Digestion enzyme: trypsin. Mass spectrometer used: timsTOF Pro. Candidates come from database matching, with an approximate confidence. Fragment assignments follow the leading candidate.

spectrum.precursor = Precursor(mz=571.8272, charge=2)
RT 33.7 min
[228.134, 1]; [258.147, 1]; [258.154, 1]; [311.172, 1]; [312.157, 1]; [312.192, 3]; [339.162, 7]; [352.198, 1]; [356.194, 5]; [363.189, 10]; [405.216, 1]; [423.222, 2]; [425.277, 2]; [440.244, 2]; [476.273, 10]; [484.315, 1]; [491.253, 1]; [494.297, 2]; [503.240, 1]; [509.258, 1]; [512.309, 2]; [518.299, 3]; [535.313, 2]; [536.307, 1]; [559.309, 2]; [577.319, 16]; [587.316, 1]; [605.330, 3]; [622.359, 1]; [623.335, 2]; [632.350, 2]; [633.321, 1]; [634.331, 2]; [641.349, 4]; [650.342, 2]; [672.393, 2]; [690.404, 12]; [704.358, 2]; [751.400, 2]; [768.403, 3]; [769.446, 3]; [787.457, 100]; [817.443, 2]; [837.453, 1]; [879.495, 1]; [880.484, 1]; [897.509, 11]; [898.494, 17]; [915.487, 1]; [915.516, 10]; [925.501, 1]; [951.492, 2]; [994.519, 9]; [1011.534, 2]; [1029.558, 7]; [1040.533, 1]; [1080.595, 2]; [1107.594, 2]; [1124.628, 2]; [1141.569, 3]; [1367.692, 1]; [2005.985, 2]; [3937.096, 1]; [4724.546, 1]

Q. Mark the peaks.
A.
* 363.19 = y3 +SEK
* 476.27 = y4 +L
* 577.32 = y5 +T
* 690.40 = y6 +L
* 787.46 = y7 +P
* 915.52 = y8 +Q
* 1029.56 = y9 +N
* 228.13 = b2 +LN
* 356.19 = b3 +Q
* 258.15 = y2-H2O
* 559.31 = y5-H2O
* 672.39 = y6-H2O
* 769.45 = y7-H2O
* 897.51 = y8-H2O
* 898.49 = y8-NH3
* 312.19 = internal PLT
* 425.28 = internal PLTL
* 512.31 = internal PLTLS
* 641.35 = internal PLTLSE

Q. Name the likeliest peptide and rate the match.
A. LNQPLTLSEK
Probability: 99%